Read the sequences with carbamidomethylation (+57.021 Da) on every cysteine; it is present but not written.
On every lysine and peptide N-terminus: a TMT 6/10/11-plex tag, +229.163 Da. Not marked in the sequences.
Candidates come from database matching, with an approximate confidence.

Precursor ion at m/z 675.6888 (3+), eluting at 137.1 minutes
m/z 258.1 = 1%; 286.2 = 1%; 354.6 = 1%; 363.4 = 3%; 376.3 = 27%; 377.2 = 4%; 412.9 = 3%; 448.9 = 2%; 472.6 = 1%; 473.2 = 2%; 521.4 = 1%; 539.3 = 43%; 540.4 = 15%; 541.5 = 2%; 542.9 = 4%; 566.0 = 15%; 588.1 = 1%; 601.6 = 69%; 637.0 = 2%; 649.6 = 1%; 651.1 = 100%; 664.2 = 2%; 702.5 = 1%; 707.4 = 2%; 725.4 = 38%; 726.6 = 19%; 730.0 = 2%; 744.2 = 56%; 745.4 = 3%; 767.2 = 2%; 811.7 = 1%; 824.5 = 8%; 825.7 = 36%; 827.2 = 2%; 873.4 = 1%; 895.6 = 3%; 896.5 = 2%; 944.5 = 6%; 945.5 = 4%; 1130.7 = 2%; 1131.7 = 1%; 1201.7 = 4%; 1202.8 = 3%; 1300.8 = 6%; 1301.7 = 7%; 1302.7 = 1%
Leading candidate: GGEDIGDAWAVWYK
Certainty: high
Mods: only the fixed ones | Precursor mass error: +1.8 ppm | Matched intensity: 91% | Cleavages seen: 6 of 13 | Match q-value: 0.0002
Fragment assignments:
363.4,y3^2
376.3,y1
377.2,y1+i
412.9,y4^2
539.3,y2
540.4,y2+i
566.0,b9^2
601.6,b10^2
651.1,b11^2
725.4,y3
726.6,y3+i
744.2,b12^2
824.5,y4
825.7,b13^2
895.6,y5
896.5,y5+i
944.5,b8
945.5,b8+i
1130.7,b9
1131.7,b9+i
1201.7,b10
1202.8,b10+i
1300.8,b11

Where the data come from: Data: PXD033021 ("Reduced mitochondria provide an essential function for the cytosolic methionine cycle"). Sample: Paratrimastix pyriformis. Experimental condition: material: cells; tmt channels: differential centrifugation subcellular fractions (LOPIT). Digestion enzyme: trypsin. MS2 spectra: CID, acquired on Orbitrap Fusion. Fragment masses are of low resolution, good to about 0.5 m/z.